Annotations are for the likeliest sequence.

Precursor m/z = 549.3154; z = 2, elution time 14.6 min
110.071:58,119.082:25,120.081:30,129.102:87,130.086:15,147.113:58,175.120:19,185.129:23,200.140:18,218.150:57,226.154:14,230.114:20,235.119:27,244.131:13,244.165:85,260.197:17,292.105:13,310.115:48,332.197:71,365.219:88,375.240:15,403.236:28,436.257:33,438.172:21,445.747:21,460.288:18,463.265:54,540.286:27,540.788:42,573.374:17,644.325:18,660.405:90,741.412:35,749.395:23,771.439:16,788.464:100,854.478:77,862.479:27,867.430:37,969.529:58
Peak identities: 129.102 y1-H2O | 244.165 y2 | 147.113 y1 | 969.529 y9 | 741.412 y7 | 644.325 b6 | 130.086 y1-NH3 | 226.154 y2-H2O | 244.131 b2
Best match: KDLGETPLPK (prob. 99%)
Elemental formula: C49H84N12O16 | Calculated monoisotopic mass: 1096.6128 Da | Error: +3.1 ppm | Share of listed intensity explained: 25% | Bonds covered: 6 of 9 | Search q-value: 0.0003 | Observed mass: 1096.616 Da | Peptide ends: one end was not made by the enzyme | Order not fixed by the main ion series: G4-T6, P7-L8

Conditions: Organisms in this study: Cellulophaga lytica and Pseudosulfitobacter pseudonitzschiae. Recorded for this sample: material: cells from agar colonies; medium: RMAR agar (1.2% agar). The protease used was trypsin. Which instrument and fragmentation? Orbitrap Exploris 480 and HCD.